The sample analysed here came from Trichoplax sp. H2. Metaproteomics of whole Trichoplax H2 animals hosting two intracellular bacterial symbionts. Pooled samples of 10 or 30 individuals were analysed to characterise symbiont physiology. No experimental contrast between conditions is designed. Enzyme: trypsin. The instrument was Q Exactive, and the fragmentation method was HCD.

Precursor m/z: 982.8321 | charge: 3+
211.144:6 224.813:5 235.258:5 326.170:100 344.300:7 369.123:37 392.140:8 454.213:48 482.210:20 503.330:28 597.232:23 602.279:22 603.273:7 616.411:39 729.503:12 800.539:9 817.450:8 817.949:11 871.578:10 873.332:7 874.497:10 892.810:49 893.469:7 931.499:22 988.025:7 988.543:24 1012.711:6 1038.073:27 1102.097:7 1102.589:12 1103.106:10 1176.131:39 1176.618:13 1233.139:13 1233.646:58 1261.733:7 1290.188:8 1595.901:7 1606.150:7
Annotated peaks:
internal PID 326.170
b4 369.123
a5 454.213
b5 482.210
y4 503.330
b6 597.232
y5 616.411
y6 729.503
y7 800.539
y15²⁺ 817.450
y15²⁺+i 817.949
y8 871.578
b8 873.332
y17²⁺ 931.499
y18²⁺ 988.025
y20²⁺ 1102.097
y22²⁺ 1233.139
y12 1261.733
Ranked matches:
  C(+39.99)GAPIDFEVIDIKDESSTDAAIISLKR, probability 70%
  none of these, probability 30%
Precursor neutral mass: 2945.474 Da